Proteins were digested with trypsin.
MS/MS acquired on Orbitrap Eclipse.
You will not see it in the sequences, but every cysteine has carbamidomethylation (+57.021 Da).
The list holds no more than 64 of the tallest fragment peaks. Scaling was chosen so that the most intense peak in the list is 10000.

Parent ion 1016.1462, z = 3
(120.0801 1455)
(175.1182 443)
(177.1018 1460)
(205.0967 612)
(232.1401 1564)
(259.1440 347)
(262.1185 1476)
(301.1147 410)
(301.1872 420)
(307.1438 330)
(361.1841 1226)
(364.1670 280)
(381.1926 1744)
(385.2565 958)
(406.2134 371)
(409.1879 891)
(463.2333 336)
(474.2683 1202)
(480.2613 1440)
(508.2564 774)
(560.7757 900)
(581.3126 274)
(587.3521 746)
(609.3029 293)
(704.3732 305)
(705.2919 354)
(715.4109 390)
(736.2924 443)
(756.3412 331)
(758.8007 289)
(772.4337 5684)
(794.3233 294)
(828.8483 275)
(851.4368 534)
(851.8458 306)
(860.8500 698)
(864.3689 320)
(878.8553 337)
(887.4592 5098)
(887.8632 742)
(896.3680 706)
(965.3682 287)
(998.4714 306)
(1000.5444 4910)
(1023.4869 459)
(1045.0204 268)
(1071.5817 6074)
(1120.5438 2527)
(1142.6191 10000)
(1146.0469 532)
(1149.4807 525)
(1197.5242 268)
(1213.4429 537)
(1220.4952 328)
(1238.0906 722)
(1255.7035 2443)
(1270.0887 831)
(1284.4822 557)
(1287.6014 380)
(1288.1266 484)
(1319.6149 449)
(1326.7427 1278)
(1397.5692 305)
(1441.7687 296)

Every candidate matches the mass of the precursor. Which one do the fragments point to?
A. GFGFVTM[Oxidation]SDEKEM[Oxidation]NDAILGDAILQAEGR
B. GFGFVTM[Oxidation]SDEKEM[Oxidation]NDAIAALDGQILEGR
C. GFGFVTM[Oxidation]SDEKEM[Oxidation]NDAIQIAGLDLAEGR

B fits best. b and y ions matched: 19 for A, 26 for B and 19 for C.

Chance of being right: 0.99
Labelled peaks: imm F = 120.0801; y1 = 175.1182; a2 = 177.1018; b2 = 205.0967; y2 = 232.1401; b3 = 262.1185; NDA internal = 301.1147; y3 = 361.1841; a4 = 381.1926; b4 = 409.1879; y4 = 474.2683; a5 = 480.2613; b5 = 508.2564; a6 = 581.3126; y5 = 587.3521; b6 = 609.3029; y6 = 715.4109; b7 = 756.3412; y7 = 772.4337; b14-H2O(2+) = 794.3233; b15-H2O(2+) = 851.8458; b15(2+) = 860.8500; y8 = 887.4592; b16(2+) = 896.3680; y9 = 1000.5444; y19(2+) = 1045.0204; y10 = 1071.5817; y11 = 1142.6191; y21(2+) = 1146.0469; b11-H2O = 1197.5242; y23-CH4SO(2+) = 1238.0906; y12 = 1255.7035; y23(2+) = 1270.0887; y24(2+) = 1319.6149; y13 = 1326.7427; y14 = 1441.7687